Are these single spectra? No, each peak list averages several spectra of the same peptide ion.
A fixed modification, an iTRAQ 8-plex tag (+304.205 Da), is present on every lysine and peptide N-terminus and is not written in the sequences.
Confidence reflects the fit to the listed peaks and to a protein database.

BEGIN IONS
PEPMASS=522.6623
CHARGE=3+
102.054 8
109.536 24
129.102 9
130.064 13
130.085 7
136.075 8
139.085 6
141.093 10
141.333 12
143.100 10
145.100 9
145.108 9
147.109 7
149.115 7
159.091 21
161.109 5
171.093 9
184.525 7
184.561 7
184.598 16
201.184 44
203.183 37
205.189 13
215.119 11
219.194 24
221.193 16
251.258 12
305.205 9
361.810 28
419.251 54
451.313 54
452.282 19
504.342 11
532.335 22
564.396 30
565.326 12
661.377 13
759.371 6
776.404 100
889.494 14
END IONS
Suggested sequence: NLEDLIIK
Est. probability: 99%
Modifications: only the fixed ones; Molecular formula: C57[13C]14H124N16[15N]2O20; Theoretical neutral mass: 1564.9650 Da; Explained intensity: 44%; Source protein: Gamma-aminobutyrate transaminase POP2, mitochondrial (POP2, Q94CE5); Organism: Arabidopsis thaliana; Stretches of unproven order: none
Identified fragments: b4 at 776.404, b1 at 419.251, y1 at 451.313, y2 at 564.396, b2 at 532.335, b5 at 889.494, b3 at 661.377, a2 at 504.342, cleaved tag at 305.205, imm. E at 102.054, b4-NH3 at 759.371

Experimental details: The sample is from Arabidopsis thaliana. Fragmented by HCD.